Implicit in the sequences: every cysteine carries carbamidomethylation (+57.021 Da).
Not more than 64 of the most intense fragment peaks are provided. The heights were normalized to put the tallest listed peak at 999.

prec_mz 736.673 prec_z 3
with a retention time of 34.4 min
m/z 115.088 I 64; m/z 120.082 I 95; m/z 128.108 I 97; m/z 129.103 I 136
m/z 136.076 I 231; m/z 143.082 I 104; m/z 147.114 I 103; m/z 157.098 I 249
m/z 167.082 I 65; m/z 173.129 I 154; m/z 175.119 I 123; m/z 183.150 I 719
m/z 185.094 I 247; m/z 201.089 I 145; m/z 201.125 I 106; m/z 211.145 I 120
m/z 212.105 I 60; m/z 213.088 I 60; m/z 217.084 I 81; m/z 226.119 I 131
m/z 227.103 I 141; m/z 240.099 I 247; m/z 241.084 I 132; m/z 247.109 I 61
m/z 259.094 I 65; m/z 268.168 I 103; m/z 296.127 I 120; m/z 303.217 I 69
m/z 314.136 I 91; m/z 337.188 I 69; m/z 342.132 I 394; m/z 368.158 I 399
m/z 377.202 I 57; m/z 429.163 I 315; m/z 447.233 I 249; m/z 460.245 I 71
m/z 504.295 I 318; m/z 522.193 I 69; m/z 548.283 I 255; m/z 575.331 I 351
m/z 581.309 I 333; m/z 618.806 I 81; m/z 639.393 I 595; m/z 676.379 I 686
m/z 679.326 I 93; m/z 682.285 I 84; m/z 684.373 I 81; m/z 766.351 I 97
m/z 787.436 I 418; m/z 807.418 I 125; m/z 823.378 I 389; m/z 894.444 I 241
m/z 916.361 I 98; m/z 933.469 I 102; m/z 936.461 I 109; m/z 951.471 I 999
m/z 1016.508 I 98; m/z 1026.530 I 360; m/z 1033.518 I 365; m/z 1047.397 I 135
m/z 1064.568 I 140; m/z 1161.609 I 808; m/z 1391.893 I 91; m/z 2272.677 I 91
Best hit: SPEDSQ[Deamidated]AAEMPIGSMTASNRK (0.98)
Backbone bonds with an ion: 14 of 20
Protein: Zinc transporter ZIP12 (SLC39A12, Q504Y0)
Position in protein: 513-533
Species: Homo sapiens
Measured neutral mass: 2206.997 Da
Residues whose order the peaks leave open: S1-P2, S5-E9, S18-N19
Peak identities: {"115.09": "internal-AA-CO", "129.10": "y1-H2O", "143.08": "internal-AA", "147.11": "y1", "157.10": "a2", "167.08": "b2-H2O", "183.15": "internal-PI-CO", "185.09": "b2", "201.09": "internal-Q[Deamidated]A", "211.15": "internal-PI", "217.08": "internal-SQ[Deamidated]", "227.10": "internal-PE", "268.17": "internal-PIG", "296.13": "b3-H2O", "303.22": "y2", "314.14": "b3", "342.13": "internal-PED", "429.16": "b4", "504.30": "y4", "575.33": "y5", "581.31": "y11(2+)", "676.38": "y6", "807.42": "y7", "894.44": "y8", "916.36": "b9", "933.47": "y9-H2O", "951.47": "y9", "1047.40": "b10", "1064.57": "y10", "1161.61": "y11"}

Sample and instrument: Sampled organism(s): Homo sapiens. Peptides were generated by digestion with trypsin. The experiment used HCD for fragmentation.